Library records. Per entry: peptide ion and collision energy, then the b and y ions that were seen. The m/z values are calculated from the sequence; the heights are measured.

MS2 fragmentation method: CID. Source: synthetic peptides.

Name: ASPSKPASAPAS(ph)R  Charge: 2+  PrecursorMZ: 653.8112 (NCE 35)
343.161:60 (b4)
370.160:10 (y7^2)
399.211:20 (b9^2)
413.154:30 (y3)
471.256:170 (b5)
483.256:100 (b11^2)
510.207:250 (y4)
526.250:1000 (y10^2)
566.755:30 (b12^2)
568.309:80 (b6)
574.777:860 (y11^2)
581.244:150 (y5)
618.293:140 (y12^2)
639.346:130 (b7)
668.276:40 (y6)
726.378:70 (b8)
739.313:240 (y7)
797.415:250 (b9)
836.366:640 (y8)
964.461:30 (y9)
965.505:30 (b11)
1051.493:20 (y10)
1148.546:10 (y11)

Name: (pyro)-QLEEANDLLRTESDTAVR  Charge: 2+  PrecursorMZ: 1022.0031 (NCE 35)
345.224:20 (y3)
354.166:60 (b3)
446.272:750 (y4)
483.209:100 (b4)
517.765:50 (y9^2)
554.246:100 (b5)
561.299:70 (y5)
574.307:70 (y10^2)
583.296:100 (b10^2)
630.849:1000 (y11^2)
648.331:270 (y6)
668.289:70 (b6)
688.362:110 (y12^2)
698.341:100 (b12^2)
741.857:110 (b13^2)
745.384:70 (y13^2)
777.374:150 (y7)
780.902:590 (y14^2)
783.316:300 (b7)
799.371:40 (b14^2)
845.424:340 (y15^2)
849.894:40 (b15^2)
878.421:410 (y8)
885.413:120 (b16^2)
896.400:110 (b8)
909.945:140 (y16^2)
934.947:70 (b17^2)
966.487:160 (y17^2)
1009.484:60 (b9)
1034.522:40 (y9)
1147.607:80 (y10)
1165.585:170 (b10)
1260.691:80 (y11)
1266.632:60 (b11)
1375.718:20 (y12)
1395.675:240 (b12)
1482.707:90 (b13)
1489.760:40 (y13)
1560.798:40 (y14)
1597.734:970 (b14)
1698.782:30 (b15)
1769.819:50 (b16)
1868.887:120 (b17)

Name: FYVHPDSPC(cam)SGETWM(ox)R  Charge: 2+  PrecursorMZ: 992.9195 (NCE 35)
547.266:305 (b4)
609.281:51 (y4)
719.790:85 (y12^2)
759.346:186 (b6)
788.319:186 (y13^2)
837.854:85 (y14^2)
846.378:102 (b7)
919.385:34 (y15^2)
943.431:34 (b8)
1103.462:17 (b9)
1139.461:169 (y9)
1226.493:339 (y10)
1341.520:85 (y11)
1376.558:102 (b12)
1438.573:1000 (y12)
1575.631:51 (y13)

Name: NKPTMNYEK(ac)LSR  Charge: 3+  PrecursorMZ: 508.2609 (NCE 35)
175.119:160 (y1)
243.145:200 (b2)
262.151:630 (y2)
273.174:360 (y4^2)
286.647:50 (b5^2)
337.695:200 (y5^2)
340.198:20 (b3)
343.668:210 (b6^2)
375.235:730 (y3)
419.227:460 (y6^2)
425.200:520 (b7^2)
441.246:60 (b4)
476.248:360 (y7^2)
489.721:520 (b8^2)
541.769:30 (y8^2)
545.341:1000 (y4)
572.286:290 (b5)
574.774:610 (b9^2)
592.292:20 (y9^2)
631.316:610 (b10^2)
640.819:960 (y10^2)
674.383:920 (y5)
674.832:360 (b11^2)
686.329:340 (b6)
704.866:40 (y11^2)
837.446:210 (y6)
849.392:100 (b7)
951.489:30 (y7)
978.435:60 (b8)

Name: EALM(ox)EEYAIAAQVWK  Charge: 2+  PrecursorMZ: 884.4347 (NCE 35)
333.192:120 (y2)
432.261:120 (y3)
443.761:20 (y8^2)
461.206:40 (b4)
560.319:260 (y4)
590.249:40 (b5)
631.356:440 (y5)
654.335:10 (y11^2)
702.393:1000 (y6)
719.292:90 (b6)
727.853:70 (y12^2)
784.395:110 (y13^2)
815.477:390 (y7)
819.913:30 (y14^2)
953.392:190 (b8)
1049.578:470 (y9)
1066.476:350 (b9)
1137.513:200 (b10)
1178.620:220 (y10)
1208.550:180 (b11)
1307.663:220 (y11)
1336.609:80 (b12)
1435.677:110 (b13)
1454.698:50 (y12)
1621.757:60 (b14)

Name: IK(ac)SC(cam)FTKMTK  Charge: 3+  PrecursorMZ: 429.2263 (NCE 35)
147.113:30 (y1)
248.160:40 (y2)
284.197:150 (b2)
304.675:10 (y5^2)
371.229:20 (b3)
379.201:40 (y3)
390.191:20 (b6^2)
458.225:40 (y7^2)
501.741:1000 (y8^2)
507.296:40 (y4)
519.759:20 (b8^2)
531.260:50 (b4)
570.283:50 (b9^2)
586.794:820 (y9^2)
608.344:40 (y5)
678.328:20 (b5)
755.412:50 (y6)

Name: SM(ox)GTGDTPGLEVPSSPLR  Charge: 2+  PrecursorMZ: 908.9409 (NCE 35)
385.256:30 (y3)
472.288:20 (y4)
565.192:30 (b6)
656.373:1000 (y6)
666.240:50 (b7)
755.441:170 (y7)
791.907:60 (y16^2)
884.484:100 (y8)
933.398:20 (b10)
997.568:10 (y9)
1054.589:40 (y10)
1062.441:50 (b11)
1151.642:470 (y11)
1161.509:350 (b12)
1252.690:110 (y12)
1367.717:20 (y13)
1424.738:30 (y14)
1432.626:20 (b15)
1642.763:20 (b17)

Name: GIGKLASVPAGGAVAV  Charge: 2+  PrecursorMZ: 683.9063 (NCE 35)
356.229:30 (b4)
469.313:60 (b5)
473.272:20 (y6)
504.795:20 (b12^2)
540.350:200 (b6)
570.343:30 (y13^2)
589.848:160 (b14^2)
598.854:50 (y14^2)
625.367:180 (b15^2)
627.382:110 (b7)
641.362:1000 (y8)
655.396:50 (y15^2)
726.451:990 (b8)
740.430:120 (y9)
823.504:20 (b9)
827.462:80 (y10)
894.541:60 (b10)
898.499:140 (y11)
951.562:20 (b11)
1008.584:20 (b12)
1011.583:60 (y12)
1079.621:60 (b13)
1178.689:40 (b14)

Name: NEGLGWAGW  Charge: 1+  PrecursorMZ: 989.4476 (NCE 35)
301.114:65 (b3)
333.156:43 (y3)
414.198:43 (b4)
471.220:65 (b5)
519.235:217 (y4)
576.257:413 (y5)
657.299:500 (b6)
689.341:109 (y6)
728.336:913 (b7)
746.362:1000 (y7)
785.358:543 (b8)
875.405:152 (y8)

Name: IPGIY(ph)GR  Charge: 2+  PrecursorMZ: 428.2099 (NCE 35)
211.144:30 (b2)
268.166:10 (b3)
323.141:40 (y5^2)
371.668:1000 (y6^2)
381.250:10 (b4)
475.170:50 (y3)
645.276:140 (y5)
742.328:40 (y6)